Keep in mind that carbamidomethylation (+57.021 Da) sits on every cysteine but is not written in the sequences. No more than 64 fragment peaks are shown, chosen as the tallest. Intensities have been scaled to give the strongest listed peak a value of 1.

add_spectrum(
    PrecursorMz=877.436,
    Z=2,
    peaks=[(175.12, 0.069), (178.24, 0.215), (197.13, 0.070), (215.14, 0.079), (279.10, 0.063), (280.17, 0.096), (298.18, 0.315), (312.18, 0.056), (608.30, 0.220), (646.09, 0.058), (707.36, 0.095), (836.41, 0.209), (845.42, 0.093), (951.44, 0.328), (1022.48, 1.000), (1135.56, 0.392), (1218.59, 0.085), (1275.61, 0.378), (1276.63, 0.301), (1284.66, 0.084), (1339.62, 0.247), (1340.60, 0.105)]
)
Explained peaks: 175.12 y1 +R, 608.30 y6, 707.36 y7 +V, 836.41 y8 +E, 951.44 y9 +D, 1022.48 y10 +A, 1135.56 y11 +I, 1339.62 y13 +GM[Oxidation], 215.14 b2 +LT, 197.13 b2-H2O, 298.18 b3-H2O
Ranked matches:
- LTTVGM[Oxidation]IADEVTGTSSR (prob. 0.99)
Mods: oxidation on M6
Calculated monoisotopic mass: 1752.8564 Da
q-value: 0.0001
Source protein: Neuroguidin (LOC113493464, A0A7E5VG46)
Protein positions: 262-278
Protein's organism: Trichoplusia ni
Measured neutral mass: 1752.857 Da
Residues whose order the peaks leave open: L1-T2, T3-V4, G5-M6, T12-S16

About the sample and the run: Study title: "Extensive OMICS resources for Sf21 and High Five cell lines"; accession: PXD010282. The study covers Spodoptera frugiperda and Trichoplusia ni. Experimental condition: strain: High Five; material: cells; extract: tryptic peptides, high pH reversed-phase prefractionated; method: MaxQuant Andromeda peak list, HCD FTMS. The peptides result from digestion with trypsin. Charge deconvolution was applied to those fragments whose charge was readable.